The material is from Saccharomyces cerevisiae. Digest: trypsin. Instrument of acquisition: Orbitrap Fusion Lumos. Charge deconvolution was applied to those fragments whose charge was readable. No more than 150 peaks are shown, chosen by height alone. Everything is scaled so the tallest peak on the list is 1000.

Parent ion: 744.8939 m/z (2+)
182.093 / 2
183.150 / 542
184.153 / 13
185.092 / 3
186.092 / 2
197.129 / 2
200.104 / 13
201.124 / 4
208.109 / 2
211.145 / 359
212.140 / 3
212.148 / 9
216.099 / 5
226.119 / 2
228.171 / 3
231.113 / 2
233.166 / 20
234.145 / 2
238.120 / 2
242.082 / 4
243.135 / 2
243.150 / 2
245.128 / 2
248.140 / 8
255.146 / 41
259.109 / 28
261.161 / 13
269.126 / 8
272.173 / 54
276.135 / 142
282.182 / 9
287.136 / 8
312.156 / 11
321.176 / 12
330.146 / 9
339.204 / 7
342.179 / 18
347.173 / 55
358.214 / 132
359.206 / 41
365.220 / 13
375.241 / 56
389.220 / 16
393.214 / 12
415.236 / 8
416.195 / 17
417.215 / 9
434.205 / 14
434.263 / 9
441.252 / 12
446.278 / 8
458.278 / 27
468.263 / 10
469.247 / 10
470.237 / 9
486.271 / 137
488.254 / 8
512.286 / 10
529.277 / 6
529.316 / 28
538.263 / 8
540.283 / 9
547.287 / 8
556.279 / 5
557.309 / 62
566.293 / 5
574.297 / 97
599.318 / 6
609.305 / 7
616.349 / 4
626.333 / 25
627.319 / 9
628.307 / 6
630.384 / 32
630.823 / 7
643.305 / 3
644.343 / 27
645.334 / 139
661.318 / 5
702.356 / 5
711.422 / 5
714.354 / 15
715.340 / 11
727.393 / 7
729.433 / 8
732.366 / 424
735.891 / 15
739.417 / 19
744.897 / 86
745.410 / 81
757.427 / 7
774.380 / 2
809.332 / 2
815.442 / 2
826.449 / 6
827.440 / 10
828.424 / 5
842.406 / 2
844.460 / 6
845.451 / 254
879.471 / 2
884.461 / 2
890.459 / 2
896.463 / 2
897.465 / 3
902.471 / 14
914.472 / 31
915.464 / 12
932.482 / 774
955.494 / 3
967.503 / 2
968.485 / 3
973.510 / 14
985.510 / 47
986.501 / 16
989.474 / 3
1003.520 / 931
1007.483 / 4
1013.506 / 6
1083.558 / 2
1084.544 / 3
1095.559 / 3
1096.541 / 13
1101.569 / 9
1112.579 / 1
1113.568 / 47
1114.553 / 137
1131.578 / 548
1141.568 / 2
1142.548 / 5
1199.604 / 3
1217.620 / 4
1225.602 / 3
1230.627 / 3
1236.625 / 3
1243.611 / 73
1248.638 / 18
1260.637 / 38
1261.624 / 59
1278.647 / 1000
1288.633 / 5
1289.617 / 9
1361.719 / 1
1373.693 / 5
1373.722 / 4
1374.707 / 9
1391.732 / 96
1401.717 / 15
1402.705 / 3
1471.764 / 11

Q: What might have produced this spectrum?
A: PIFQASLSASQSPR, probability 99%

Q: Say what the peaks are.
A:
- 1278.647: y12
- 1003.520: y10
- 932.482: y9
- 1131.578: y11
- 183.150: a2
- 732.366: y7
- 211.145: b2
- 845.451: y8
- 276.135: internal FQ
- 645.334: y6
- 486.271: b4
- 1114.553: y11-NH3
- 358.214: b3
- 574.297: y5
- 1391.732: y13
- 744.897: precursor++
- 557.309: b5
- 1261.624: y12-NH3
- 347.173: internal FQA
- 272.173: y2
- 1113.568: b11-NH3
- 985.510: b10-NH3
- 255.146: y2-NH3
- 359.206: y3
- 1260.637: y12-H2O
- 914.472: y9-H2O
- 529.316: a5
- 644.343: b6
- 458.278: a4
- 626.333: b6-H2O
- 233.166: internal IF-CO
- 739.417: b7-H2O
- 342.179: y3-NH3
- 389.220: internal IFQ
- 986.501: y10-NH3
- 714.354: y7-H2O
- 735.891: precursor-H2O++
- 434.205: internal FQAS
- 261.161: internal IF
- 200.104: internal QA
- 184.153: a2 iso1
- 915.464: y9-NH3
- 715.340: y7-NH3
- 468.263: b4-H2O
- 469.247: b4-NH3
- 827.440: b8-NH3
- 540.283: b5-NH3
- 627.319: b6-NH3
- 470.237: y4-NH3
- 212.148: b2 iso1
- 1374.707: y13-NH3
- 248.140: internal FQ-CO
- 287.136: internal QAS
- 269.126: internal QAS-H2O
- 729.433: a7
- 630.823: y12-H2O++
- 757.427: b7
- 826.449: b8-H2O
- 844.460: b8
- 628.307: y6-NH3
- 828.424: y8-NH3
- 216.099: internal SQ
- 566.293: y11++
- 201.124: internal SL
- 1217.620: b12
- 616.349: a6
- 1373.722: y13-H2O
- 185.092: internal SP
- 1199.604: b12-H2O
- 1112.579: b11-H2O

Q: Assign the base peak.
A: m/z 1278.647 represents y12, namely the last 12 residues (FQASLSASQSPR), charge 1+.